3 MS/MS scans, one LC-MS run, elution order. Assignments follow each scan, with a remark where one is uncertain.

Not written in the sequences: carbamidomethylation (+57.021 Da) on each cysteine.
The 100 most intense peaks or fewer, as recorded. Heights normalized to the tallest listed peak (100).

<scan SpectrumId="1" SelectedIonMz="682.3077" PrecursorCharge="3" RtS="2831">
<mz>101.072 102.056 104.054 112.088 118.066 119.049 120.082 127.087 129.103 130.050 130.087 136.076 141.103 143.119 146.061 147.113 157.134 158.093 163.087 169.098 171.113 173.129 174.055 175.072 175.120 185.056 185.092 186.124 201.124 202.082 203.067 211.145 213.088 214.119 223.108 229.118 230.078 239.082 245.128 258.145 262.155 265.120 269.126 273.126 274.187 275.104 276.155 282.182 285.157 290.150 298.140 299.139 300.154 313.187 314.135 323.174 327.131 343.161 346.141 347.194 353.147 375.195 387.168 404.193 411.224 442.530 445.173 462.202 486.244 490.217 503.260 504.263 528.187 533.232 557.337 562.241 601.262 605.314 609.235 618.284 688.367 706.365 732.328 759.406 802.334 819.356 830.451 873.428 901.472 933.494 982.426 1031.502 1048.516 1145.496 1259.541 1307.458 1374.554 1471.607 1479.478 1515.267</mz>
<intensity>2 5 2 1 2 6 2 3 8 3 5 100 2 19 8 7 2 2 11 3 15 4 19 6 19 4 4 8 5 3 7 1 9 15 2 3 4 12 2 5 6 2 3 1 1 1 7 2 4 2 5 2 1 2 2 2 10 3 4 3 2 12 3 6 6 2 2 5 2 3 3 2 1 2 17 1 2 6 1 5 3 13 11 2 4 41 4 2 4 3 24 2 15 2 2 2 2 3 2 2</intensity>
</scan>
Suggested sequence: W[+3.9949]VNVAPDNYYSNQDAER
Conf.: probable, 90%
Calculated monoisotopic mass: 2043.8922 Da | Mass error: +4.4 ppm
Ion assignments:
136.076 imm Y
819.356 y7
982.426 y8
143.119 internal-VA-CO
175.120 y1
171.113 internal-VA
214.119 internal-VN
375.195 y3
732.328 y6
163.087 a1
327.131 internal-YY
213.088 internal-PD
186.124 internal-VN-CO
404.193 b3
262.155 a2
618.284 y5
102.056 imm E
230.078 internal-DN
802.334 y7-NH3
185.092 internal-PD-CO
285.157 internal-NVA
169.098 internal-AP
202.082 internal-SN
490.217 y4
503.260 b4
1471.607 y12
387.168 b3-NH3
290.150 b2
299.139 internal-YY-CO
1259.541 y10
313.187 internal-VNV
601.262 y5-NH3
101.072 imm Q
141.103 internal-AP-CO
1374.554 y11
1145.496 y9
504.263 b4 isotope
158.093 y1-NH3
112.088 imm R-NH3

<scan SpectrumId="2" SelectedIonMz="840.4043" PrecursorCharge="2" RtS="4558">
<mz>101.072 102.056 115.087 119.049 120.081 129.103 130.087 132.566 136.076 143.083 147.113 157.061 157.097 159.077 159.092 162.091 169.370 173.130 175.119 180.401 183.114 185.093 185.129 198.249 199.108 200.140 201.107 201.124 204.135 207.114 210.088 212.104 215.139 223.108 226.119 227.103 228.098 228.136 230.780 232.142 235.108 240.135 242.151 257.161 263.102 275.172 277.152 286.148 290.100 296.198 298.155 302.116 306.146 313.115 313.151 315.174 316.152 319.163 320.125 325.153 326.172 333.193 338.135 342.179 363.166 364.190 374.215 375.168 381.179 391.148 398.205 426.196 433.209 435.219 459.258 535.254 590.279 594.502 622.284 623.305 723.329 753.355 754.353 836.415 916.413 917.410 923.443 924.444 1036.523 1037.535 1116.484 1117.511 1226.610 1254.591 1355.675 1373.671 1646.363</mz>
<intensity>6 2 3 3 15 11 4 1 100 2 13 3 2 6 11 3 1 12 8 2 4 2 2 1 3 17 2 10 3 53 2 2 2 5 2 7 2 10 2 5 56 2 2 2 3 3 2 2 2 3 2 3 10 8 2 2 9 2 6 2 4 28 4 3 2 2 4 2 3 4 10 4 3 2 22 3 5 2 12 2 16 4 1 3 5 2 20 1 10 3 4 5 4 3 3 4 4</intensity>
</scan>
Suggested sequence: SLDFVEAYYTDAQR as its M+2 isotope
Conf.: uncertain, 55%
Ion assignments:
136.076 imm Y
120.081 imm F
173.130 a2
201.124 b2
316.152 b3
175.119 y1
101.072 imm Q
916.413 y7
374.215 y3
753.355 y6
1116.484 y9
183.114 b2-H2O
102.056 imm E
286.148 y2-NH3
917.410 y7 isotope
754.353 y6 isotope

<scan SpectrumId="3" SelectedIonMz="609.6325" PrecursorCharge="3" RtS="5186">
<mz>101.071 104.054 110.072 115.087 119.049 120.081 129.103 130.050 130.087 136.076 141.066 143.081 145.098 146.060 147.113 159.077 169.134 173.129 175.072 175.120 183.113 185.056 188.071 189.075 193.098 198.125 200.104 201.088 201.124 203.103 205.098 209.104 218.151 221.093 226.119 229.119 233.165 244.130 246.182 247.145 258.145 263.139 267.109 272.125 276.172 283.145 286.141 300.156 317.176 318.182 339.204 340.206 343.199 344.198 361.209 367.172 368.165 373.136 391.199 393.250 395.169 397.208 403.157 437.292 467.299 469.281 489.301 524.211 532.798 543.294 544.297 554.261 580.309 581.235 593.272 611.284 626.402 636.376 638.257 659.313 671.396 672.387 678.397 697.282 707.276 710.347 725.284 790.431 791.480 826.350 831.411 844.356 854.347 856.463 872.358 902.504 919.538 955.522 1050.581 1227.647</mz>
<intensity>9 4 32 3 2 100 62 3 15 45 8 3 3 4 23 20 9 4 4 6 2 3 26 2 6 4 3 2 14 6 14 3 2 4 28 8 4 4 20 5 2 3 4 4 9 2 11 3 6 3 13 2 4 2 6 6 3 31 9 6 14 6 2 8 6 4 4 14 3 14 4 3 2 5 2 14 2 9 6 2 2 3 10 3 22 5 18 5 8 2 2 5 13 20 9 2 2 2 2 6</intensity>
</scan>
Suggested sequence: not identified

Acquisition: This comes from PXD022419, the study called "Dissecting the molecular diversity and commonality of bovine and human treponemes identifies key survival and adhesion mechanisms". The sample: organism: Treponema sp. T19; material: cell pellet. Proteolytic enzyme: trypsin. Instrument used: Q Exactive.